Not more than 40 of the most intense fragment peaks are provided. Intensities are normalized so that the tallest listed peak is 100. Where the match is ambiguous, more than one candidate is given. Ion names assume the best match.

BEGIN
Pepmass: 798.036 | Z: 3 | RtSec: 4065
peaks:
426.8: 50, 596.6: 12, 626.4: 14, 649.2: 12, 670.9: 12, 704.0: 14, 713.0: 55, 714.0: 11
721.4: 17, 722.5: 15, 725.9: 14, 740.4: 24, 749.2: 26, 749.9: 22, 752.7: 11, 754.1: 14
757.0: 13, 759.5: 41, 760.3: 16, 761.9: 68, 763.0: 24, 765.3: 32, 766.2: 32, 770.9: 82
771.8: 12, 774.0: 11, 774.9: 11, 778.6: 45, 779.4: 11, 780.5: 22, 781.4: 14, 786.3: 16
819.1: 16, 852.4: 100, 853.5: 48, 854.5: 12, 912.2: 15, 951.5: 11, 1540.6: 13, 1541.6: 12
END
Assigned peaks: y6 = 626.4; y8 = 852.4; y9 = 951.5; y15^2 = 819.1; y17^2 = 912.2; y21^3 = 779.4; b13^2 = 721.4; b14 = 1540.6; b14^2 = 770.9; y12^3 or y8^2 = 426.8; prec-H3PO4^3 = 765.3; y8 isotope = 853.5; b14 isotope = 1541.6
Suggested sequence: GSS[Phospho]EESVDEDRGLVPEPLPTAK (0.30); or GS[Phospho]SEESVDEDRGLVPEPLPTAK (0.25)
The site of the modification is ambiguous.
Precursor neutral mass: 2391.086 Da

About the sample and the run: Material from Mus musculus was analysed. Recorded for this sample: material: hippocampus; time: 9 months of age; extract: TiO2-enriched phosphopeptides. The digesting enzyme was trypsin. Spectra were recorded on LTQ Orbitrap Elite using CID fragmentation. Fragment masses are of low resolution, good to about 0.5 m/z.